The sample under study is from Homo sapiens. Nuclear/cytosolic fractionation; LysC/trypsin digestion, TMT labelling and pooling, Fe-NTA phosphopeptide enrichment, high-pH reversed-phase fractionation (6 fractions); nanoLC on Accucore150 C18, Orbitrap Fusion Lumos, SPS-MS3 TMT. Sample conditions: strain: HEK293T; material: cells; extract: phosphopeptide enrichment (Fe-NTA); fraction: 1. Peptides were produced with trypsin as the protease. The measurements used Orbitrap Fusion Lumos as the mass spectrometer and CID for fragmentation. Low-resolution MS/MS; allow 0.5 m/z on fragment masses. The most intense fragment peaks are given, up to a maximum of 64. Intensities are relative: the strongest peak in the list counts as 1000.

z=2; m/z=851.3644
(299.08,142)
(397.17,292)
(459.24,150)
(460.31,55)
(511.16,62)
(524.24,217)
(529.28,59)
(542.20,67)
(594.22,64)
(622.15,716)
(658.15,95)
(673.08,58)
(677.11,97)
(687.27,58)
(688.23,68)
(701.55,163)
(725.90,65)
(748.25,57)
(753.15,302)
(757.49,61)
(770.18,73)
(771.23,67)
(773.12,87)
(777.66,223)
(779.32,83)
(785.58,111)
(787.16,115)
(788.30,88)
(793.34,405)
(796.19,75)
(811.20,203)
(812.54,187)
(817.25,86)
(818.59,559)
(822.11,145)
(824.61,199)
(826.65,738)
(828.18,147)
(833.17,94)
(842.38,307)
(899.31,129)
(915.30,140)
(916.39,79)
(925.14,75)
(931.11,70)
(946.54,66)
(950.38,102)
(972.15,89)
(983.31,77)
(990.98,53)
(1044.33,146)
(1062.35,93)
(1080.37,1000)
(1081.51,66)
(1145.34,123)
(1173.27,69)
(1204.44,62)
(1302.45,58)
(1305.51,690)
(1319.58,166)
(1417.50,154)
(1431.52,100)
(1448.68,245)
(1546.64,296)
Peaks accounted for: 529.28 y4; 658.15 y5; 787.16 y6; 983.31 y8; 1080.37 y9; 1305.51 y11; 397.17 b1; 622.15 b3; 915.30 b6; 1044.33 b7; 1173.27 b8; 1302.45 b9; 1417.50 b10; 1546.64 b11; 511.16 y4-H2O; 1062.35 y9-H2O; 524.24 b3-H3PO4; 817.25 b6-H3PO4; 946.54 b7-H3PO4; 1204.44 b9-H3PO4; 1319.58 b10-H3PO4; 1448.68 b11-H3PO4; 594.22 a3; 842.38 precursor-H2O^2+; 916.39 b6 iso1; 1081.51 y9 iso1
Best match: [TMT6plex]-S[Phospho]PQPPVEEEDEH, 99%
Precursor mass error: +0.5 ppm; Explained intensity: 49%; Bonds covered: 9 of 11; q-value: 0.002; From protein: Heterogeneous nuclear ribonucleoprotein U (HNRNPU, Q00839); Location: 271-282; Protein's organism: Homo sapiens; Peptide ends: one end was not made by the enzyme